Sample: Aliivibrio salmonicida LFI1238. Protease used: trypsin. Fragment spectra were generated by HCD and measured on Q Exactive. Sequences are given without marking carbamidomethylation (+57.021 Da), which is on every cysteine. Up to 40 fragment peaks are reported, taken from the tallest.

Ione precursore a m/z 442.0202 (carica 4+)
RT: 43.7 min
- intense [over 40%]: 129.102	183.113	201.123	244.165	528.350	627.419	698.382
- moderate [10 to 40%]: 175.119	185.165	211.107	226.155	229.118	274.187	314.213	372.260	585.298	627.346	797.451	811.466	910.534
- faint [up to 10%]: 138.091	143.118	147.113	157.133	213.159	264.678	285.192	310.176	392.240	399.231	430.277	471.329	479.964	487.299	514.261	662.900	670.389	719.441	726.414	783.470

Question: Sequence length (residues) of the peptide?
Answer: 16 amino acid residues.

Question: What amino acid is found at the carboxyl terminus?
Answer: Lysine (K).

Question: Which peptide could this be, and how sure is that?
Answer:
1) EVVLDRIEALVGVKPK [very strong]

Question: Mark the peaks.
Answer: [(147.11, "y1"), (244.17, "y2"), (372.26, "y3"), (471.33, "y4"), (528.35, "y5"), (264.68, "y5(2+)"), (627.42, "y6"), (314.21, "y6(2+)"), (662.90, "y12(2+)"), (719.44, "y13(2+)"), (479.96, "y13(3+)"), (229.12, "b2"), (129.10, "y1-H2O"), (226.16, "y2-H2O"), (211.11, "b2-H2O"), (310.18, "b3-H2O"), (201.12, "a2"), (185.17, "int(VL-CO)"), (213.16, "int(VL)"), (285.19, "int(GVK)"), (514.26, "int(DRIE)")]